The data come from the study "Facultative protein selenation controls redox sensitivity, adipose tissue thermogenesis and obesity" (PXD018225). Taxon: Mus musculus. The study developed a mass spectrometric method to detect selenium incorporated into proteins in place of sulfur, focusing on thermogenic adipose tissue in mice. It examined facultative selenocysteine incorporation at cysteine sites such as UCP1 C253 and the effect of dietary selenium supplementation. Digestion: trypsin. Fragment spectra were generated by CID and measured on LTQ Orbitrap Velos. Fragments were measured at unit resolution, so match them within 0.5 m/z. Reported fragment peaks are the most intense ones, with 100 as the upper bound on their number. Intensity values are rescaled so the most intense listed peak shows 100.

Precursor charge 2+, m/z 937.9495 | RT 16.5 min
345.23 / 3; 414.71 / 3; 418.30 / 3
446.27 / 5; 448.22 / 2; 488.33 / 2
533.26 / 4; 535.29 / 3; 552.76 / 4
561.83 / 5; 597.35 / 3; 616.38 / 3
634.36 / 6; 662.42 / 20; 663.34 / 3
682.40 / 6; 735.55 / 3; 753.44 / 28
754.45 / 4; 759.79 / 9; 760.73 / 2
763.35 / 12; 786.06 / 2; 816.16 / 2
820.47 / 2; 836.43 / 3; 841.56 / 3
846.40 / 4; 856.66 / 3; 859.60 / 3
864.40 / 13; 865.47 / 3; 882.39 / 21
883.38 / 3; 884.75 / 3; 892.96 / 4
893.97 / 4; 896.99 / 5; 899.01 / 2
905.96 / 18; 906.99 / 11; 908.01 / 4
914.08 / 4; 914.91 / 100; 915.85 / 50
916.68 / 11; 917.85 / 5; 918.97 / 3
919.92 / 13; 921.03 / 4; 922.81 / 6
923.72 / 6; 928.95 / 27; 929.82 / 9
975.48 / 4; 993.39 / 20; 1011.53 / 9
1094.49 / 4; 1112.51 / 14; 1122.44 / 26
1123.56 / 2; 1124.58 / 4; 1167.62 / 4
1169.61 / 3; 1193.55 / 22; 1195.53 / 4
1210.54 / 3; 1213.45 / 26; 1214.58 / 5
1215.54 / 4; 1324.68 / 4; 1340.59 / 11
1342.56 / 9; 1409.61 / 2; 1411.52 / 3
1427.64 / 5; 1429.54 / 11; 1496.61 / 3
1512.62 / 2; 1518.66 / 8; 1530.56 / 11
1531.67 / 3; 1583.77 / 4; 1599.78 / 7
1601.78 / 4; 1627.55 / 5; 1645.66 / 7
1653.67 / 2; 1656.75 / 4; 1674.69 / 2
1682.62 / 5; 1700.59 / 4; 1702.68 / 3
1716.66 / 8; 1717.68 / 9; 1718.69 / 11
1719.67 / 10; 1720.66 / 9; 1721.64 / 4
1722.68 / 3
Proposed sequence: (+229.16)-S(+27.99)TSETTEEAFSSSVR (probable, 85%)
Elemental formula: C74[13C]4H124N19[15N]O33
Backbone bonds with an ion: 12 of 14
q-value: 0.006
Neutral mass: 1873.884 Da
Order not shown by the fragments: V14-R15
Fragment ions: b1 (345.23); a2 (418.30); b2 (446.27); y4 (448.22); b3 (533.26); y5 (535.29); a4 (634.36); b4 (662.42); b4 isotope (663.34); y6 (682.40); y7 (753.44); y7 isotope (754.45); b5 (763.35); a6 (836.43); b6-H2O (846.40); b6 (864.40); y8 (882.39); y8 isotope (883.38); p-H2O 2+ (928.95); b7-H2O (975.48); b7 (993.39); y9 (1011.53); y10 (1112.51); b8 (1122.44); b8 isotope (1123.56); b9 (1193.55); y11-H2O (1195.53); y11 (1213.45); y11 isotope (1214.58); y12-H2O (1324.68); b10 (1340.59); y12 (1342.56); b11-H2O (1409.61); b11 (1427.64); y13 (1429.54); b12-H2O (1496.61); y14-H2O (1512.62); y14 (1530.56); y14 isotope (1531.67); b13-H2O (1583.77); b13 (1601.78)